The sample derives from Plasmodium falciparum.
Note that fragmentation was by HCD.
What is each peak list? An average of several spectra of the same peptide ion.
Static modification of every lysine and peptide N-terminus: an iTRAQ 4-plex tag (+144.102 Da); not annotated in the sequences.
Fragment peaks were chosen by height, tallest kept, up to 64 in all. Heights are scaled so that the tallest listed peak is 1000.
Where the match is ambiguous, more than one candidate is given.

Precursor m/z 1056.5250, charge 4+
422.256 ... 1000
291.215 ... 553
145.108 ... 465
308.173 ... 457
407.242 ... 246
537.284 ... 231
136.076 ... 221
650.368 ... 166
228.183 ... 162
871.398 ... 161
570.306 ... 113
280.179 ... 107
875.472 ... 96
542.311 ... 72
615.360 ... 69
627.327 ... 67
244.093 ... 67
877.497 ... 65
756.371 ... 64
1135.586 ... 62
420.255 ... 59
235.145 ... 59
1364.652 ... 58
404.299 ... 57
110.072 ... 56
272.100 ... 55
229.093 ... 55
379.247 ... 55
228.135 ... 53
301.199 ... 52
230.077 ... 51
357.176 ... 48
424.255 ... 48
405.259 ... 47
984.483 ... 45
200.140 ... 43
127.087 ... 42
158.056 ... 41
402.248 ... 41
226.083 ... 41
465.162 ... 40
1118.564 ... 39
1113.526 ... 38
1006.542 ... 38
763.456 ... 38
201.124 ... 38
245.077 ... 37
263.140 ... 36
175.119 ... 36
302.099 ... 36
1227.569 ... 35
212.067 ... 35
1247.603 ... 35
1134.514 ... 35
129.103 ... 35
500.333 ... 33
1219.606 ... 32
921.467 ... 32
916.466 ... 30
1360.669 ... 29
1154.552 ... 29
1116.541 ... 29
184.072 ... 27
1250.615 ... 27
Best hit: YVYGEDLENIKNDNSTTNDKINDEENIIDMK
P(correct): 99%
Mods: only the fixed ones; Cleavages seen: 21 of 30; Order taken from the database: I10-D13, N14-D19, K20-I21
Annotation: immonium Y = 136.08, intact tag = 145.11, internal NI-CO = 200.14, internal EN-H2O = 226.08, internal NI = 228.14, internal ND = 230.08, internal VY-CO = 235.15, internal EN = 244.09, internal ED = 245.08, internal VY = 263.14, a1 = 280.18, y1 = 291.22, internal GED = 302.10, b1 = 308.17, internal LEN = 357.18, a2 = 379.25, b2 = 407.24, y2 = 422.26, internal YGED = 465.16, internal NIK = 500.33, y3 = 537.28, a3 = 542.31, b3 = 570.31, internal IKND = 615.36, b4 = 627.33, y4 = 650.37, b5 = 756.37, y5 = 763.46, b6 = 871.40, y12^2 = 875.47, y6 = 877.50, b13^2 = 921.47, b7 = 984.48, y7 = 1006.54, b8 = 1113.53, y8-NH3 = 1118.56, y8 = 1135.59, b9 = 1227.57, y9 = 1250.62, y10 = 1364.65